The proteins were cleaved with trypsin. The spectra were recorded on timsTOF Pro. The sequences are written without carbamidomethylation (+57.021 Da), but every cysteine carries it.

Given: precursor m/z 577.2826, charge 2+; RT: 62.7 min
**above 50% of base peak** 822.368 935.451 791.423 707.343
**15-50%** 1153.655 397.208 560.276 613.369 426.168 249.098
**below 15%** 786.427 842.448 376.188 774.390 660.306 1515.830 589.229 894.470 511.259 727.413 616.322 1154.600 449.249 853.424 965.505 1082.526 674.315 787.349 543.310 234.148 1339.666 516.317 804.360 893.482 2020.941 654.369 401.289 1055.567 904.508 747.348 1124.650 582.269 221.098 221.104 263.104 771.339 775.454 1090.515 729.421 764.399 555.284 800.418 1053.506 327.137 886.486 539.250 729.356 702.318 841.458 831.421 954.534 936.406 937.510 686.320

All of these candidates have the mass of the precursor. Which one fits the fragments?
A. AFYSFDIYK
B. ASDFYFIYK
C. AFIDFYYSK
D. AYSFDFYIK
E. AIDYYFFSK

Answer: C (AFIDFYYSK). The matched b and y ions number 2 for A, 1 for B, 7 for C, 1 for D and 2 for E.

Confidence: secure
Fragment matches: 234.148 is y2, 376.188 is int(FID), 397.208 is y3, 426.168 is int(DFY), 539.250 is int(IDFY), 560.276 is y4, 589.229 is int(DFYY), 707.343 is y5, 804.360 is y6-H2O, 822.368 is y6, 935.451 is y7, 1082.526 is y8